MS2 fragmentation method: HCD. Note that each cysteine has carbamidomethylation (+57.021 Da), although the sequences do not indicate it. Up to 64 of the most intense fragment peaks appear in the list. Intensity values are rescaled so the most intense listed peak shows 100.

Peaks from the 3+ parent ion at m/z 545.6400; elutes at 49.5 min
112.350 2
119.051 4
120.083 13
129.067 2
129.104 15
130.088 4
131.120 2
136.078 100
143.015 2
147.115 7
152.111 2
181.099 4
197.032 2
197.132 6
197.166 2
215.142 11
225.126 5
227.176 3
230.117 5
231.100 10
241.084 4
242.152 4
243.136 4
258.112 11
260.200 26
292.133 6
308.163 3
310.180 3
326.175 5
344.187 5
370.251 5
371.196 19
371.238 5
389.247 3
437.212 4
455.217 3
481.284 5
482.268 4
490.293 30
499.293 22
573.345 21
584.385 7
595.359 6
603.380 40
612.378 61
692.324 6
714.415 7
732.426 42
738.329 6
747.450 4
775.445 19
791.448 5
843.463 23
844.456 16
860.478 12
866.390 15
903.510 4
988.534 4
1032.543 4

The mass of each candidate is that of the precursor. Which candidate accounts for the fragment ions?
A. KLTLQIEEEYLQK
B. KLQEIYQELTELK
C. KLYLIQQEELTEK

Answer: B
Matches (b and y ions) = 2 for A, 12 for B and 2 for C.

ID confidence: almost certain
Explained peaks: 147.115 [y1]; 260.200 [y2]; 389.247 [y3]; 490.293 [y4]; 603.380 [y5]; 732.426 [y6]; 860.478 [y7]; 370.251 [b3]; 499.293 [b4]; 612.378 [b5]; 775.445 [b6]; 903.510 [b7]; 1032.543 [b8]; 129.104 [y1-H2O]; 130.088 [y1-NH3]; 371.238 [y3-H2O]; 714.415 [y6-H2O]; 843.463 [y7-NH3]; 481.284 [b4-H2O]; 482.268 [b4-NH3]; 595.359 [b5-NH3]; 584.385 [a5]; 747.450 [a6]; 197.132 [internal LT-H2O]; 215.142 [internal LT]; 225.126 [internal EI-H2O]; 230.117 [internal QE-CO]; 231.100 [internal TE]; 242.152 [internal LQ]; 243.136 [internal EI]; 258.112 [internal QE]; 292.133 [internal YQ]; 326.175 [internal ELT-H2O]; 344.187 [internal ELT]; 371.196 [internal LQE]; 136.078 [imm. Y]